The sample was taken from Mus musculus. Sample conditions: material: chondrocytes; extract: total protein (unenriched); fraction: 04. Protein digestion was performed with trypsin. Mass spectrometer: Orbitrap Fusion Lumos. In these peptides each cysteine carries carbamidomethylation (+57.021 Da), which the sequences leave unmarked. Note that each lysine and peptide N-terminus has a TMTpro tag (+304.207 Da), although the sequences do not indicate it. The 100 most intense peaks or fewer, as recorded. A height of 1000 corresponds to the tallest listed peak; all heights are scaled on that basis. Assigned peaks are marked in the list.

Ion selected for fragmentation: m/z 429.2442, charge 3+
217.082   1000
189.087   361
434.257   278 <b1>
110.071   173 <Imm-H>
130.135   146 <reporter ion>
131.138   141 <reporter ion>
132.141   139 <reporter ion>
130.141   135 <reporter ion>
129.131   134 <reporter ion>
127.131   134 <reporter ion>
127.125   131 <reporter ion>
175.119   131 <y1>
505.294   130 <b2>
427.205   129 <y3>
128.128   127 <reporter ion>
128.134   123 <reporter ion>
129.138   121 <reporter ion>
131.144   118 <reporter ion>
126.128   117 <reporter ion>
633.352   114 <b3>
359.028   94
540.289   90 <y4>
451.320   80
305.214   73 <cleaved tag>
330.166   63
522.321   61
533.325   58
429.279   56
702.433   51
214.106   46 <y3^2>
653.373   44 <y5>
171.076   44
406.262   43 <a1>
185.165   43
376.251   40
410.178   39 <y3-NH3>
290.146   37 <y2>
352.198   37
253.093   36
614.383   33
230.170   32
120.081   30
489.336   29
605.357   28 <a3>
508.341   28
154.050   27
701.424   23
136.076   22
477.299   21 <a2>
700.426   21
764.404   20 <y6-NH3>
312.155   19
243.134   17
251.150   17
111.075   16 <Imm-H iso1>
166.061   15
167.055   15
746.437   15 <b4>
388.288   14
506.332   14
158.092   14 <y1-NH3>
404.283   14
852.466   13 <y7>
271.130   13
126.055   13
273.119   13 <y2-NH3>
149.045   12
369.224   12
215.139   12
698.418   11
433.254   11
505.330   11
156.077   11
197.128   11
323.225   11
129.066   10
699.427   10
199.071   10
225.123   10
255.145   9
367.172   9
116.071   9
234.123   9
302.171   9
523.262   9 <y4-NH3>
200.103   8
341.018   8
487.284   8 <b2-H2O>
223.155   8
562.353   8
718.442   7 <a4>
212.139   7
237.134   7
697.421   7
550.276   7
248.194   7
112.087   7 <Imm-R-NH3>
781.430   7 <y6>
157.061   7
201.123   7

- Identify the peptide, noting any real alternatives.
  EAQLIHDR, very high

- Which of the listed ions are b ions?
  b1, b2, b3 and b4.

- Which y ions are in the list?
  y1, y2, y3, y4, y5, y6 and y7.